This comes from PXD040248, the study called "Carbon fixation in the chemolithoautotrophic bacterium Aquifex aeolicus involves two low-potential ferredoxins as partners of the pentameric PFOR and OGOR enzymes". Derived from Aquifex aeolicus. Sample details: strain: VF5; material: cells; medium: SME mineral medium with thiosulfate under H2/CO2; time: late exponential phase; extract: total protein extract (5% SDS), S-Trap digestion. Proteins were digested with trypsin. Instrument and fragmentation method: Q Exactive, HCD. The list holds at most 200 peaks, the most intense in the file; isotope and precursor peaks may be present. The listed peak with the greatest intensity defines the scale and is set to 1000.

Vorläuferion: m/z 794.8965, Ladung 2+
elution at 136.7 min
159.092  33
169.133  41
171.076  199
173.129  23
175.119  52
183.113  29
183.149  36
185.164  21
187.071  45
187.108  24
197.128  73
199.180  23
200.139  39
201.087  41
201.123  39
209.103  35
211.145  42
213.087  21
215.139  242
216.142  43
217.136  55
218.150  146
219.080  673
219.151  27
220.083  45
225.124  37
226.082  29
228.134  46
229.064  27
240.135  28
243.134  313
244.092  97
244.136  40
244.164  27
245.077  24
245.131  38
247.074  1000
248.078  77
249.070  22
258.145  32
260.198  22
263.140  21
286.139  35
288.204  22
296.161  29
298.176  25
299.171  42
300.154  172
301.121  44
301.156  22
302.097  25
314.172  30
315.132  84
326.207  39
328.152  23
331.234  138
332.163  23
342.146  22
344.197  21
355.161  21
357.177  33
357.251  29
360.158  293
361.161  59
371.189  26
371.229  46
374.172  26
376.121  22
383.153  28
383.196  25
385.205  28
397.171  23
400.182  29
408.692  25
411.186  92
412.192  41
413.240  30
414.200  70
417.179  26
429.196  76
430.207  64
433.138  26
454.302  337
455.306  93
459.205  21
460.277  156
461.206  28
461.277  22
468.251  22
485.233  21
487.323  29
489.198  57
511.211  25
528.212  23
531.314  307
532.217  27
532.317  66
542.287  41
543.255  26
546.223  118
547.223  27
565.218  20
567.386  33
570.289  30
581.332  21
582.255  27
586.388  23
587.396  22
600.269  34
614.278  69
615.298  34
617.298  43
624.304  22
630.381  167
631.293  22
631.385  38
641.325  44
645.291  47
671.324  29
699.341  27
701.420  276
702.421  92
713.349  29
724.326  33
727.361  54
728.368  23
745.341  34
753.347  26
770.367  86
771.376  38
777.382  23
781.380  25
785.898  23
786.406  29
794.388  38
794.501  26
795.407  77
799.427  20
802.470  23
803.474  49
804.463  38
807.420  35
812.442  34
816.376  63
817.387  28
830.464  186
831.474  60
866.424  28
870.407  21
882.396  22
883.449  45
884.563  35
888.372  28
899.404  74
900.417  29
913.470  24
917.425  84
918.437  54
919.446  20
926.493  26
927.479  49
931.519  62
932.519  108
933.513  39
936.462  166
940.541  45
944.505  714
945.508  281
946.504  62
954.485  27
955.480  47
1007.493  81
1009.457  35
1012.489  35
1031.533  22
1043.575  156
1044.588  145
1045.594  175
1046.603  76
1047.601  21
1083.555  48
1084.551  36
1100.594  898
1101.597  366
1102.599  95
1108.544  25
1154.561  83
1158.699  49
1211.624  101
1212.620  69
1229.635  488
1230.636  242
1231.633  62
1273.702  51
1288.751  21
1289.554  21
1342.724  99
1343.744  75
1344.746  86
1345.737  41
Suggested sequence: DMLEGVNEAVAEIAK
Confidence: near certain
Mods: none
Calculated mass: 1587.7814 Da
Error: -1.9 ppm
Matched intensity: 58%
Protein: Uncharacterized protein (aq_126, O66526)
Residues: 58-72
Residues the ladder does not order: D1-M2, A14-K15
What each peak is: int EG 187.071 | y2-H2O 200.139 | int EA 201.087 | y2-NH3 201.123 | int ML-CO 217.136 | y2 218.150 | a2 219.080 | y2+i 219.151 | a2+i 220.083 | int NE-H2O 226.082 | b2-H2O 229.064 | int NE 244.092 | int ML 245.131 | b2 247.074 | b2+i 248.078 | int EGV 286.139 | int LEG 300.154 | int LEG+i 301.156 | int NEA 315.132 | y3 331.234 | a3 332.163 | b3-H2O 342.146 | b3 360.158 | b3+i 361.161 | int MLE 374.172 | int AEIA 385.205 | int EGVN 400.182 | int VAEI 413.240 | int VNEA 414.200 | y4 460.277 | a4 461.206 | y4+i 461.277 | b4 489.198 | b5-H2O 528.212 | y5 531.314 | y5+i 532.317 | y11-NH3^2 542.287 | b5 546.223 | b5+i 547.223 | a6 617.298 | y6 630.381 | y6+i 631.385 | b6 645.291 | y7 701.420 | y7+i 702.421 | p-H2O^2 785.898 | p-H2O^2+i 786.406 | y8 830.464 | y8+i 831.474 | b8 888.372 | y9-H2O 926.493 | y9-NH3 927.479 | y9 944.505 | y9+i 945.508 | y9+2i 946.504 | y10 1043.575 | y11 1100.594 | y11+i 1101.597 | y11+2i 1102.599 | y12-H2O 1211.624 | y12-H2O+i 1212.620 | y12 1229.635 | y12+i 1230.636 | y12+2i 1231.633 | y13 1342.724
Apparently also in the isolation window: EIADIIETDVGLAVK (2+), giving b2 243.134 | b3 314.172 | b4 429.196 | y5 487.323 | y8 802.470 | y10 1044.588 | y13 1343.744